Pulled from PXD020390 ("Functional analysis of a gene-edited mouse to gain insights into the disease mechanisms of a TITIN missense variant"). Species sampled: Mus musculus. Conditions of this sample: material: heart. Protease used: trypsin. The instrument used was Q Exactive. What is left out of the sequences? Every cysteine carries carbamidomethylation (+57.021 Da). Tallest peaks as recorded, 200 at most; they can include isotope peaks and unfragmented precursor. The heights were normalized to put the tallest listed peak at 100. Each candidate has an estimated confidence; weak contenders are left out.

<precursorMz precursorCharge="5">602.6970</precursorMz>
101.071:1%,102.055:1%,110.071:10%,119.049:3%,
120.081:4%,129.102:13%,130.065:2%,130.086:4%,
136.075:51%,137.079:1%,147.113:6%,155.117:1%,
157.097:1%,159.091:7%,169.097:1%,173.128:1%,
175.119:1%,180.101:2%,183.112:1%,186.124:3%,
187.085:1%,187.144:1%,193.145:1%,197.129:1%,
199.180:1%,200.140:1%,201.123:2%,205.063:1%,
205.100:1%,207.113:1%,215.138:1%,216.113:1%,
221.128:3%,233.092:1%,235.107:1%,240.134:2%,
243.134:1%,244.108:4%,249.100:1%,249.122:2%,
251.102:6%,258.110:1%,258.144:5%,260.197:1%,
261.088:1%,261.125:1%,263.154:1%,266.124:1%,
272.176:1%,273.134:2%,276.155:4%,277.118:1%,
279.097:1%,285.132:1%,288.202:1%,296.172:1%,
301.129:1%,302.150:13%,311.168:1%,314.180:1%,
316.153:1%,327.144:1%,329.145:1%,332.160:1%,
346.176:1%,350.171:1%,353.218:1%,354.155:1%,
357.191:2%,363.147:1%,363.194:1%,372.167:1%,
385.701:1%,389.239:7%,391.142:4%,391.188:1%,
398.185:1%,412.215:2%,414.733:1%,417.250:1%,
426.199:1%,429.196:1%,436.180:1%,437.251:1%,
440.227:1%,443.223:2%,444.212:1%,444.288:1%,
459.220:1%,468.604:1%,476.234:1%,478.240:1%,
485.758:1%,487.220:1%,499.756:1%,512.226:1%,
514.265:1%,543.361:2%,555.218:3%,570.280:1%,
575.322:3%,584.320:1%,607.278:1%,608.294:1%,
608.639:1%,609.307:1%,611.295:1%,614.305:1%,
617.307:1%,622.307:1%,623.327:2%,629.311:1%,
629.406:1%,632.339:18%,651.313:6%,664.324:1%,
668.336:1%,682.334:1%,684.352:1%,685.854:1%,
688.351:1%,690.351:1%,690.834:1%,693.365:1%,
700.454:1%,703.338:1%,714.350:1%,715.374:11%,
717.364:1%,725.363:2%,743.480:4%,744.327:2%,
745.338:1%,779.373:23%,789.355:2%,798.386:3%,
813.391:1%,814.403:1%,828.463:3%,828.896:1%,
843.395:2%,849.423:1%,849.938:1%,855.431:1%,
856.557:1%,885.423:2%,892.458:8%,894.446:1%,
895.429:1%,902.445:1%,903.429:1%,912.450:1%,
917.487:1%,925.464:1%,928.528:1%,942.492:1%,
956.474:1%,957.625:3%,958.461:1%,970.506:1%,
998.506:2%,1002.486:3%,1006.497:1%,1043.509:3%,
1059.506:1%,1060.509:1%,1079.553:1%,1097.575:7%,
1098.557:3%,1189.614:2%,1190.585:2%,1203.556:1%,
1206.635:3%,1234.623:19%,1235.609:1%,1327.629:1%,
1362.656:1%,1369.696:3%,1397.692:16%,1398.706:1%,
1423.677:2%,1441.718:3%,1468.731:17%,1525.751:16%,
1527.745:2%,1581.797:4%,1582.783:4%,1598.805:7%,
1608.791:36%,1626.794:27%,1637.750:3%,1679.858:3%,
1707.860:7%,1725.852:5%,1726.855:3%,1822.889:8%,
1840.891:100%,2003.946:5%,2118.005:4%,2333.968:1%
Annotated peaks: 147.113 [y1 +K]; 276.155 [y2 +E]; 389.239 [y3 +L]; 575.322 [y4 +W]; 632.339 [y5 +G]; 779.373 [y6 +M[+15.9949]]; 892.458 [y7 +I]; 1006.497 [y8 +N]; 186.124 [b2 +GK]; 314.180 [b3 +Q]; 443.223 [b4 +E]; 514.265 [b5 +A]; 651.313 [b6 +H]; 798.386 [b7 +F]; 885.423 [b8 +S]; 998.506 [b9 +L]; 499.756 [b9(2+)]; 1097.575 [b10 +V]; 1234.623 [b11 +H]; 412.215 [b11(3+)]; 1397.692 [b12 +Y]; 1468.731 [b13 +A]; 1525.751 [b14 +G]; 1626.794 [b15 +T]; 1725.852 [b16 +V]; 1840.891 [b17 +D]; 614.305 [b17(3+)]; 2003.946 [b18 +Y]; 1002.486 [b18(2+)]; 2118.005 [b19 +N]; 1059.506 [b19(2+)]; 129.102 [y1-H2O]; 130.086 [y1-NH3]; 258.144 [y2-H2O]; 715.374 [y6-CH4SO]; 828.463 [y7-CH4SO]; 169.097 [b2-NH3]; 296.172 [b3-H2O]; 426.199 [b4-NH3]; 249.122 [b5-NH3(2+)]; 391.188 [b7-NH3(2+)]; 1079.553 [b10-H2O]; 609.307 [b11-NH3(2+)]; 690.351 [b12-H2O(2+)]; 690.834 [b12-NH3(2+)]; 1608.791 [b15-H2O]; 1707.860 [b16-H2O]; 1822.889 [b17-H2O]; 912.450 [b17-NH3(2+)]; 1423.677 [b25-NH3(2+)]; 623.327 [a6]; 970.506 [a9]; 1206.635 [a11]; 1369.696 [a12]; 1598.805 [a15]; 173.128 [int SL-CO]; 183.112 [int SL-H2O]; 201.123 [int SL]; 205.063 [int M[+15.9949]G]; 207.113 [int FS-CO]; 215.138 [int LE-CO]; 216.113 [int GW-CO]; 235.107 [int FS]; 243.134 [int LE]; 244.108 [int GW]; 251.102 [int DY-CO]; 258.110 [int QE]; 261.125 [int IM[+15.9949]]; 273.134 [int HY-CO]; 279.097 [int DY]; 285.132 [int HF]; 301.129 [int HY]; 329.145 [int QEA]; 354.155 [int HFS-H2O]; 357.191 [int GWL]; 372.167 [int HFS]; 391.142 [int M[+15.9949]GW]; 437.251 [int SLVH]; 101.071 [Imm-Q]; 102.055 [Imm-E]; 110.071 [Imm-H]; 120.081 [Imm-F]; 136.075 [Imm-Y]; 159.091 [Imm-W]; 137.079 [Imm-Y+i]; 1398.706 [b12+i]; 1726.855 [b16+i]
Hits: {"GKQEAHFSLVHYAGTVDYNIM[+15.9949]GWLEK": 0.99}
PTMs: oxidation on M21 | Elemental formula: C137H201N35O40S | Monoisotopic mass: 3008.4491 Da | Error: -0.2 ppm | Intensity explained: 78% | Bond coverage: 24 of 25 | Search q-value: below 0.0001 | Protein: Myosin-6 (Myh6, Q02566) | Organism: Mus musculus | Measured neutral mass: 3008.449 Da | Order taken from the database: G1-K2